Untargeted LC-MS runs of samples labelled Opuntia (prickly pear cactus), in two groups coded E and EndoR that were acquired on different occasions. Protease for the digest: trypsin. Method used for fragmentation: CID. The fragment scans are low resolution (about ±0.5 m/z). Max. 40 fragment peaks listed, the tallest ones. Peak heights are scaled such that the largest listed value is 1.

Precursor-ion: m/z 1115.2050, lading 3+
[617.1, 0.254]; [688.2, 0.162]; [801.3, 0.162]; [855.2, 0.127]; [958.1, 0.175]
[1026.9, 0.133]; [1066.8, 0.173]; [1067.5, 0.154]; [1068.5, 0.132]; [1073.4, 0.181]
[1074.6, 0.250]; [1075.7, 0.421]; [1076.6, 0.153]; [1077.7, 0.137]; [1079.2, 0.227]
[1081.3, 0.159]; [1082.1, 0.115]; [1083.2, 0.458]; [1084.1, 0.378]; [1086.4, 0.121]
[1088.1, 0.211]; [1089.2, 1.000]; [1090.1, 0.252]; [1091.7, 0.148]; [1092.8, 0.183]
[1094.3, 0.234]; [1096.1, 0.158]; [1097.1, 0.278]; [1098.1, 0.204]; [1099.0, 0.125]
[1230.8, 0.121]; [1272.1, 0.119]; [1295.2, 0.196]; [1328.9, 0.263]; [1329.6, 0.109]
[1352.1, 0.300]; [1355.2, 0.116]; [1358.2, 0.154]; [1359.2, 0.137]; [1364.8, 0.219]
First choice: VVEM(ox)QEILDQQLAEEAAEAEGDGALASIGNAR
Confidence in the match: 0.60
Annotated peaks: {"y6": 617.1, "y7": 688.2, "y8": 801.3, "b9": 1073.4, "b24 2+": 1272.1}